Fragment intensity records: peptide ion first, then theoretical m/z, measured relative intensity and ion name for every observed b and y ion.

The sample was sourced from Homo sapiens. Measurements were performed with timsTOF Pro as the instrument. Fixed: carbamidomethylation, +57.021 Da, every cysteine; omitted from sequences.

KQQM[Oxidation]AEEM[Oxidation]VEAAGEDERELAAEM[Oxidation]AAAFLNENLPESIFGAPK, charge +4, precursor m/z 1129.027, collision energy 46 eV
[519.293,100] y5
[719.409,82] y7
[764.904,59] y14++
[838.438,54] y15++
[873.957,76] y16++
[945.504,88] y9
[1103.983,66] b19++
[1175.020,47] b21++
[1384.096,38] b25++

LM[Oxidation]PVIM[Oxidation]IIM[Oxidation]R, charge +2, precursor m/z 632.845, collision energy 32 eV
[261.127,100] b2
[435.238,94] y3
[457.248,70] b4
[548.323,47] y4
[570.332,47] b5
[695.358,39] y5
[717.367,81] b6
[808.442,30] y6
[907.510,41] y7
[1004.563,72] y8
[1090.571,12] b9

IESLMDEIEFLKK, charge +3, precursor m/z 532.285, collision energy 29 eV
[275.208,81] y2
[388.292,62] y3
[511.282,99] y8++
[535.360,92] y4
[633.344,73] y10++
[664.403,43] y5
[676.860,100] y11++
[689.317,41] b6
[777.487,74] y6
[906.529,16] y7
[1021.556,41] y8
[1152.597,59] y9
[1265.681,14] y10

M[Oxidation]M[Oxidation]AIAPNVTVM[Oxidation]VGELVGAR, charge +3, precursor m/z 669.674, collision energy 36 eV
[295.078,17] b2
[303.178,22] y3
[366.115,52] b3
[402.246,22] y4
[474.253,26] y9++
[479.199,41] b4
[515.330,49] y5
[550.236,100] b5
[644.373,18] y6
[701.394,60] y7
[729.393,17] y14++
[761.332,46] b7
[800.462,38] y8
[821.453,19] y16++
[860.400,33] b8
[947.498,46] y9
[961.448,30] b9
[1046.566,23] y10
[1060.517,36] b10

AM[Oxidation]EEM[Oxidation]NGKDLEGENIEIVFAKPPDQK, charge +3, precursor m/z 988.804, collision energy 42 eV
[348.122,46] b3
[390.198,37] y3
[465.756,56] y8++
[477.165,22] b4
[515.290,44] y9++
[571.832,40] y10++
[584.304,75] y5
[624.200,17] b5
[636.353,70] y11++
[712.399,35] y6
[733.792,41] b13++
[749.917,32] y13++
[783.436,59] y7
[790.814,35] b14++
[847.356,63] b15++
[911.877,36] b16++
[930.504,68] y8
[968.419,50] b17++
[1029.573,40] y9
[1038.387,55] b9
[1085.573,100] y19++
[1114.084,47] y20++
[1127.006,47] b20++
[1142.657,33] y10
[1151.471,21] b10
[1171.105,57] y21++
[1244.623,57] y22++
[1271.699,9] y11
[1345.620,36] b24++
[1693.704,33] b15

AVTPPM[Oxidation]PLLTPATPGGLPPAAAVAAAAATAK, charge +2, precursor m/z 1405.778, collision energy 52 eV
[369.213,41] b4
[390.235,100] y4
[461.272,55] y5
[532.309,75] y6
[603.346,67] y7
[613.301,64] b6
[674.383,59] y8
[823.438,54] b8
[936.522,12] b9
[1037.570,65] b10
[1083.616,39] y13
[1180.668,74] y14
[1306.708,26] b13
[1407.795,95] y17
[1504.848,62] y18
[1605.896,58] y19

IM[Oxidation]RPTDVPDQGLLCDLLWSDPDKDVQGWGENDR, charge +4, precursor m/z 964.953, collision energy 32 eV
[404.189,25] y3
[415.215,58] b7++
[417.180,49] y7++
[481.210,61] y8++
[521.255,34] b9++
[530.744,55] y9++
[533.231,7] y4
[585.285,64] b10++
[590.253,100] y5
[613.795,48] b11++
[652.305,26] y11++
[670.337,63] b12++
[726.879,93] b13++
[730.355,40] b6
[758.345,42] y13++
[776.332,49] y6
[815.858,37] y14++
[829.424,42] b7
[833.354,64] y7
[859.374,62] y15++
[864.408,34] b15++
[920.950,45] b16++
[952.414,38] y16++
[961.412,31] y8
[977.492,74] b17++
[1008.956,39] y17++
[1041.503,7] b9
[1060.481,31] y9
[1065.498,51] y18++
[1070.532,35] b18++
[1114.048,37] b19++
[1123.011,46] y19++
[1169.562,16] b10
[1175.508,34] y10
[1203.027,57] y20++
[1226.583,16] b11
[1259.569,44] y21++
[1316.111,17] y22++
[1344.622,19] y23++
[1399.162,46] b24++
[1514.691,7] y26++